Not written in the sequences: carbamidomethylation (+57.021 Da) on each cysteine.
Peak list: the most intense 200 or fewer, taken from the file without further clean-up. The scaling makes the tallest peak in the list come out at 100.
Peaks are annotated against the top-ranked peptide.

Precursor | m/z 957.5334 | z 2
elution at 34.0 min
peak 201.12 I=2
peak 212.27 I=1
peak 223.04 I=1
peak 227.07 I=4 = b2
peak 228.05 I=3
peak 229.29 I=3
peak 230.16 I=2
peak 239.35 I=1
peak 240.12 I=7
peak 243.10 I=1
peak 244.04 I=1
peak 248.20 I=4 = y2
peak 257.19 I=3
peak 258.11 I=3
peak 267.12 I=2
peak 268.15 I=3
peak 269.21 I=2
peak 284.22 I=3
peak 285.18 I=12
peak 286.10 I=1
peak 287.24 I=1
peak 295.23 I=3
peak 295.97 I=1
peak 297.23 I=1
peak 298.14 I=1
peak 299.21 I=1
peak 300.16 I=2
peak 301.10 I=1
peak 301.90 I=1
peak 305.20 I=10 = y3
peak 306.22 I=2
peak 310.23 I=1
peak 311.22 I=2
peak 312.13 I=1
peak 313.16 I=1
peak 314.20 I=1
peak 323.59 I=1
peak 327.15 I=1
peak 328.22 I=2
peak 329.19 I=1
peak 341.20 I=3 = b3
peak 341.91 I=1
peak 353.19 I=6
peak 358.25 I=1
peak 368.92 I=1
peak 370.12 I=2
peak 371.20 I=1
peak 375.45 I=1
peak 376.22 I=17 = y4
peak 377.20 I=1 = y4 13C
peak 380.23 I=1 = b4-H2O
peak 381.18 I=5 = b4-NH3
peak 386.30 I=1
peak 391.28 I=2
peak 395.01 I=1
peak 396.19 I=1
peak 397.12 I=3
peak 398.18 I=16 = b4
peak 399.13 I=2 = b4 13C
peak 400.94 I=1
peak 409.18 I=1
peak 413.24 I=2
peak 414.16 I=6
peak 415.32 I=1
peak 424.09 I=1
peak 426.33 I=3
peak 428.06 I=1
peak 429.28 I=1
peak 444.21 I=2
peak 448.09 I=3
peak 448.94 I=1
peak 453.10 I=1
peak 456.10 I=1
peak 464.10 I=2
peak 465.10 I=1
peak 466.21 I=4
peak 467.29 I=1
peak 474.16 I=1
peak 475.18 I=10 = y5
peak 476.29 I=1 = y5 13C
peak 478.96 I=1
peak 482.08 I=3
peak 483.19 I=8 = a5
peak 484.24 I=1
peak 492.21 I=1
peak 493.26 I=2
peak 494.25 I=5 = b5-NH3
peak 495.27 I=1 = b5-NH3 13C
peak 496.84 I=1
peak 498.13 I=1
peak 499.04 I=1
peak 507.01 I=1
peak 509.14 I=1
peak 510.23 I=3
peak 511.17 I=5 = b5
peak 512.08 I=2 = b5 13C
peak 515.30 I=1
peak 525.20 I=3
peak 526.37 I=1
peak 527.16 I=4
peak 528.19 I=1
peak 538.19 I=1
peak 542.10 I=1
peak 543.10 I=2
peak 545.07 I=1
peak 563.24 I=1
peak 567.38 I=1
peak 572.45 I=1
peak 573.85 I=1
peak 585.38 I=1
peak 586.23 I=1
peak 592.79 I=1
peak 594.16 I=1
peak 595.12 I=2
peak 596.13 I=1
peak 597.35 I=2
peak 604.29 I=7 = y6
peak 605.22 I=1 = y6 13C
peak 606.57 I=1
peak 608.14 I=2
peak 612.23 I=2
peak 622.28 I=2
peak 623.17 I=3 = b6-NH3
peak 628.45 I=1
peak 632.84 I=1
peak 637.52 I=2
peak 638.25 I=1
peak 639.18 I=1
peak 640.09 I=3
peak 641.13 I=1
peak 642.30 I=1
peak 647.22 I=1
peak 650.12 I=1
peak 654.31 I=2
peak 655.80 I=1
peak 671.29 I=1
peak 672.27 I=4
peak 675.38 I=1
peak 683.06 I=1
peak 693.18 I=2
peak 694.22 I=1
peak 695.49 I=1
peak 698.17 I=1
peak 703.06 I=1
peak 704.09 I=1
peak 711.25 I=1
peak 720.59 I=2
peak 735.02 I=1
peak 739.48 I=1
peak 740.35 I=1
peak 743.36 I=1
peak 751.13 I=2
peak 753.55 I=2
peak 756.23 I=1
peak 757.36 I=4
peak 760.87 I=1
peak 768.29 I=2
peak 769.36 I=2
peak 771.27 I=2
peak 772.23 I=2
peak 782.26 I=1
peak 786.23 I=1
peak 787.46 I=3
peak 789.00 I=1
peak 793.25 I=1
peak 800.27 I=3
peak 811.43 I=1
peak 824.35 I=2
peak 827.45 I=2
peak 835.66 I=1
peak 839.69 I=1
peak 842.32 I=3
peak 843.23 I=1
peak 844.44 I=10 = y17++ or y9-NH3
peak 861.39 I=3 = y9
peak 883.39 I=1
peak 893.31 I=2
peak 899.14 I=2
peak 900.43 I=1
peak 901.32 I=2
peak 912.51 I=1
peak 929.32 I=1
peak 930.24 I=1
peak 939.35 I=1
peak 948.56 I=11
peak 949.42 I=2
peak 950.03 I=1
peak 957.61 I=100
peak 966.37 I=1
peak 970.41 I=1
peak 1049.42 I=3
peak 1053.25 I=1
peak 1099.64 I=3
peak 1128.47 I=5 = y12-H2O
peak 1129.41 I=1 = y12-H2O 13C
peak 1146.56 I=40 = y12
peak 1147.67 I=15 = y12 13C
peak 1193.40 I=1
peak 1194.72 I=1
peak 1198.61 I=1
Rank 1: LLNGLEKPTSGTVEVAGTK (very strong, 99%)
Modifications: none | Chemical formula: C83H144N22O29 | Theoretical neutral mass: 1913.0470 Da | Mass error: +2.8 ppm | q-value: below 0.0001 | Protein: Methionine import ATP-binding protein MetN (metN, O32169)

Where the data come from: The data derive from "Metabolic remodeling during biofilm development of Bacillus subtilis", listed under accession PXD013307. Taxon: Bacillus subtilis subsp. subtilis NCIB 3610 = ATCC 6051 = DSM 10. Conditions of this sample: strain: NCIB 3610; material: pellicle biofilm cells; time: 32 h. enzyme=trypsin. Fragmentation by HCD. Low-resolution MS/MS; allow 0.5 m/z on fragment masses.